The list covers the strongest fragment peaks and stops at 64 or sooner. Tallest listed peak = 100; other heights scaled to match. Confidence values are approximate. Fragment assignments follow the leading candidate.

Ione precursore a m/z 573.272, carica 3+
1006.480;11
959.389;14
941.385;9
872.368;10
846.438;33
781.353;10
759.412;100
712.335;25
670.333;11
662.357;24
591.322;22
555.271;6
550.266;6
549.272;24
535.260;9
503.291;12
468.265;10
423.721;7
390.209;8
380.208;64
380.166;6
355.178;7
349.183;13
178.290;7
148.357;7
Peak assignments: y3 +SSR at 349.183 | y4 +K[GG] at 591.322 | y5 +A at 662.357 | y6 +P at 759.412 | y6²⁺ at 380.208 | y7 +S at 846.438 | y7²⁺ at 423.721 | y8 +C[Carbamidomethyl] at 1006.480 | b5 at 549.272 | b6 +Y at 712.335 | b7 +C[Carbamidomethyl] at 872.368 | b8 +S at 959.389 | b8-H2O at 941.385
Suggested sequence: KSM[Oxidation]SVYC[Carbamidomethyl]SPAK[GG]SSR (99%)
Calculated monoisotopic mass: 1716.7923 Da; Matched intensity: 78%; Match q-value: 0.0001; From protein: Sarcoplasmic/endoplasmic reticulum calcium ATPase 1 (Atp2a1, Q8R429); Protein's organism: Mus musculus; Measured neutral mass: 1716.794 Da

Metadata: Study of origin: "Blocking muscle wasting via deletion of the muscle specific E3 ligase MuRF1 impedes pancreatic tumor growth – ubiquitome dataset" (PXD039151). Sample species: Mus musculus. Recorded for this sample: material: tibialis anterior muscle (pooled); extract: diGly (K-ε-GG) ubiquitin remnant peptide enrichment. Digestion: trypsin. The measurements used Orbitrap Fusion Lumos as the mass spectrometer and HCD for fragmentation.